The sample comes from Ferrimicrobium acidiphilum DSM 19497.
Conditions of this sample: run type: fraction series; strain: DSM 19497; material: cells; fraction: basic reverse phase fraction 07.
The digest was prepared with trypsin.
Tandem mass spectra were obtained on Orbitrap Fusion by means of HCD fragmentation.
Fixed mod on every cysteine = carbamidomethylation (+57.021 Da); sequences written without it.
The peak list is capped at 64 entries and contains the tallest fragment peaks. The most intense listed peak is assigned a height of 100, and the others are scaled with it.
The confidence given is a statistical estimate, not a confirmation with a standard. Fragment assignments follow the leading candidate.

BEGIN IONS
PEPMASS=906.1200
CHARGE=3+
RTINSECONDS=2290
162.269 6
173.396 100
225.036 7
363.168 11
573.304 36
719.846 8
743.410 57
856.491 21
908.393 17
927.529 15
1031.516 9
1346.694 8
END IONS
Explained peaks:
573.30	y5
743.41	y7 +GL
856.49	y8 +L
927.53	y9 +A
363.17	b3 +AYQ
1031.52	b9
Proposed peptides:
1) AYQLQEQGLDTVEANEALGLPVDSR (very likely, 90%)
Molecular formula: C116H186N32O43
Calculated mass: 2715.3352 Da
Error: +1.1 ppm
Matched intensity: 50%
Backbone bonds with an ion: 6 of 24
Protein match: Riboflavin biosynthesis protein RibBA (ribBA, A0A0D8FSS6)
Protein positions: 311-335
Species: Ferrimicrobium acidiphilum
Residues whose order the peaks leave open: A1-Q3, L4-L9, D10-E16, G19-L20, P21-R25